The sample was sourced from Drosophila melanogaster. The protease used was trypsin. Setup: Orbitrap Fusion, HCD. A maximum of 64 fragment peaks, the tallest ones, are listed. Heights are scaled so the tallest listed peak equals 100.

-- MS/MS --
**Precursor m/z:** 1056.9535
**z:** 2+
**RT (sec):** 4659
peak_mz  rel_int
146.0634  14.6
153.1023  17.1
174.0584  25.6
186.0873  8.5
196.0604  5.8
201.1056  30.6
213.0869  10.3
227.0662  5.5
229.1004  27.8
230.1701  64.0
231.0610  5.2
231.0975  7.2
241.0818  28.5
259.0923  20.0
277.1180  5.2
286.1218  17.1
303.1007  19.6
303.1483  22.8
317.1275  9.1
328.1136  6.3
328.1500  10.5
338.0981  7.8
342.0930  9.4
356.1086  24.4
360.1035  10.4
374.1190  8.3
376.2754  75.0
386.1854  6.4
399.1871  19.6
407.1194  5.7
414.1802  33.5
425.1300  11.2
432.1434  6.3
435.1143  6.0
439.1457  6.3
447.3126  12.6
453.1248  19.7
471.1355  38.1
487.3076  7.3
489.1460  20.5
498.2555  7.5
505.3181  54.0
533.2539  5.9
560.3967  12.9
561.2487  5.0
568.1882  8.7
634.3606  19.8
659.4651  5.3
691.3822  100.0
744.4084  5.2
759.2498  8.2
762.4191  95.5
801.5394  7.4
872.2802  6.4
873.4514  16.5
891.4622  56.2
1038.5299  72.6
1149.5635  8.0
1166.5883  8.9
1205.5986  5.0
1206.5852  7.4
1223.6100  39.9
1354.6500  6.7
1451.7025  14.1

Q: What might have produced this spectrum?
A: [Acetyl]-MEEDDPMGQFEAGEEK[TMT6plex] (0.99)

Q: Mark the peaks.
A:
a(1)	146.0634
b(1)	174.0584
GQ internal	186.0873
PM-CO internal	201.1056
DP internal	213.0869
PM internal	229.1004
whole tag	230.1701
DD internal	231.0610
EE-CO internal	231.0975
EE-H2O internal	241.0818
EE internal	259.0923
FE internal	277.1180
PMG internal	286.1218
b(2)	303.1007
MGQ internal	317.1275
DDP internal	328.1136
EDD-H2O internal	342.0930
EED-H2O internal	356.1086
EDD internal	360.1035
EED internal	374.1190
y(1)	376.2754
PMGQ internal	414.1802
b(3)	432.1434
y(2)-H2O	487.3076
EEDD internal	489.1460
y(2)	505.3181
PMGQF internal	561.2487
y(3)	634.3606
y(4)	691.3822
y(5)-H2O	744.4084
b(6)	759.2498
y(5)	762.4191
b(7)-H2O	872.2802
y(6)-H2O	873.4514
y(6)	891.4622
y(7)	1038.5299
y(8)-NH3	1149.5635
y(8)	1166.5883
y(9)-H2O	1205.5986
y(9)-NH3	1206.5852
y(9)	1223.6100
y(10)	1354.6500
y(11)	1451.7025

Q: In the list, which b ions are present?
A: b1, b2, b3 and b6.

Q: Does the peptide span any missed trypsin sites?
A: Zero missed sites.

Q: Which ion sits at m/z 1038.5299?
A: m/z 1038.5299 is assigned as y(7), that is, the last 7 residues (FEAGEEK), charge 1+.

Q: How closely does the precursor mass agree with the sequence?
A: With a calculated m/z of 1056.9506, the error comes to +2.7 ppm.